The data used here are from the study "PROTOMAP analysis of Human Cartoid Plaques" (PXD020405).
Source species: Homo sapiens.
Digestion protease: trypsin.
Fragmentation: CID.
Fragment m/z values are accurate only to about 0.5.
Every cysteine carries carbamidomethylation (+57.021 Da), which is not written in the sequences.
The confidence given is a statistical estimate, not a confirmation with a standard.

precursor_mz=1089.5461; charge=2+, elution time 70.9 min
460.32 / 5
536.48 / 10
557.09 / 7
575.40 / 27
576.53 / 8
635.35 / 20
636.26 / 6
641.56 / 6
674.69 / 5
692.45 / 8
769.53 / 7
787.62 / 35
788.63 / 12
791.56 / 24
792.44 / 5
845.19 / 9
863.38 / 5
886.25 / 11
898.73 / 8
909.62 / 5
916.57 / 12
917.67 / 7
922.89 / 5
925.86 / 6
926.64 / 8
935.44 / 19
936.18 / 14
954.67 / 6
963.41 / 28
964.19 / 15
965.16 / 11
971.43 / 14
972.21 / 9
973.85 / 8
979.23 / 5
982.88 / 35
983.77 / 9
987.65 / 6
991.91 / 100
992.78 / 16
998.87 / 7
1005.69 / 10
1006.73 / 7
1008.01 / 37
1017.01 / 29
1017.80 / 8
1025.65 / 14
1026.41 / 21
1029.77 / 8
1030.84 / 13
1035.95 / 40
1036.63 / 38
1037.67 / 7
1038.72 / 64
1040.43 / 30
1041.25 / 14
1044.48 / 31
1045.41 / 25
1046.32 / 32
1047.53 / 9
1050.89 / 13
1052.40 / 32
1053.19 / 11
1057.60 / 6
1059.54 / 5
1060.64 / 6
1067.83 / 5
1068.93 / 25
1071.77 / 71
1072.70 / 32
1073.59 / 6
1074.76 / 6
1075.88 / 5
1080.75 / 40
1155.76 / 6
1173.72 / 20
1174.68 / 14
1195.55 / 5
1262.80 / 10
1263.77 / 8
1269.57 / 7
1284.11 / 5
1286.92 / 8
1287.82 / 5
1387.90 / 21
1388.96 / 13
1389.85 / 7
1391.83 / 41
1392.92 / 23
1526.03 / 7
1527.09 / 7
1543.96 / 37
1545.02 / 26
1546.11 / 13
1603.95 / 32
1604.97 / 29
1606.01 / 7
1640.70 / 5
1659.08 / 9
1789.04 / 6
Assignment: VPGHEDGVTISGLEPDHKYK
Estimated confidence: 99%
PTMs: none; Molecular formula: C96H148N26O32; Calculated monoisotopic mass: 2177.0753 Da; Intensity explained: 43%; Backbone bonds with an ion: 13 of 19; From protein: Tenascin-X (TNXB, P22105); Organism: Homo sapiens; Neutral mass: 2177.078 Da
Annotated peaks: 575.40 (y4) | 576.53 (y4 13C) | 635.35 (b6) | 636.26 (b6 13C) | 692.45 (b7) | 769.53 (y6-H2O) | 787.62 (y6) | 788.63 (y6 13C) | 791.56 (b8) | 792.44 (b8 13C) | 916.57 (y7) | 917.67 (y7 13C) | 963.41 (y17++) | 987.65 (b10-H2O) | 991.91 (y18++) | 1005.69 (b10) | 1006.73 (b10 13C) | 1029.77 (y8) | 1040.43 (y19++) | 1080.75 (prec-H2O++) | 1155.76 (y10-H2O) | 1173.72 (y10) | 1174.68 (y10 13C) | 1262.80 (b13) | 1263.77 (b13 13C) | 1286.92 (y11) | 1287.82 (y11 13C) | 1387.90 (y12) | 1388.96 (y12 13C) | 1391.83 (b14) | 1392.92 (b14 13C) | 1526.03 (y14-H2O) | 1543.96 (y14) | 1545.02 (y14 13C) | 1603.95 (b16) | 1604.97 (b16 13C) | 1659.08 (y15)